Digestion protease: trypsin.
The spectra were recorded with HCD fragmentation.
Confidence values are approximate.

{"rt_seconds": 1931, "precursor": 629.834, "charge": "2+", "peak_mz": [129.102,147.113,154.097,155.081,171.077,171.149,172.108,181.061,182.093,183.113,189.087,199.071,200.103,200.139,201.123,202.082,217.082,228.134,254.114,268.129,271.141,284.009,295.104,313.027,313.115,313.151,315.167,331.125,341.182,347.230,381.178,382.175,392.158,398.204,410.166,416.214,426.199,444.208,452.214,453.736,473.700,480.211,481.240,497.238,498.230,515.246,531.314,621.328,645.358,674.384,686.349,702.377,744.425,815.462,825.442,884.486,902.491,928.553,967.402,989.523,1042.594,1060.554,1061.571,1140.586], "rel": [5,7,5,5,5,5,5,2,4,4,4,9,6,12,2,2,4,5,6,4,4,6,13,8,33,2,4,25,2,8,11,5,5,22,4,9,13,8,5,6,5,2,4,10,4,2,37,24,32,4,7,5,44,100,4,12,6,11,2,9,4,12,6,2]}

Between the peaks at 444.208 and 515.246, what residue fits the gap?
The gap amounts to 71.038; the matching residue is alanine (A) at residue mass 71.037.

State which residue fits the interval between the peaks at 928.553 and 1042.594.
The interval measures 114.041 and matches asparagine (N), residue mass 114.043.

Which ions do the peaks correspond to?
y1-H2O 129.102, y1 147.113, int(TV-H2O) 183.113, a2 189.087, b2-H2O 199.071, int(NI-CO) 200.139, int(TV) 201.123, int(SN) 202.082, b2 217.082, int(NI) 228.134, b3-H2O 313.115, int(SNI) 315.167, b3 331.125, y3 347.230, int(VNPS) 398.204, a4 416.214, b4-H2O 426.199, b4 444.208, b5-H2O 497.238, b5 515.246, y5 531.314, precursor-NH3++ 621.328, y6 645.358, y7 744.425, y8 815.462, y9 928.553, y10 1042.594

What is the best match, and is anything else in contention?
{"ESNIAVNPSTVK": 0.99}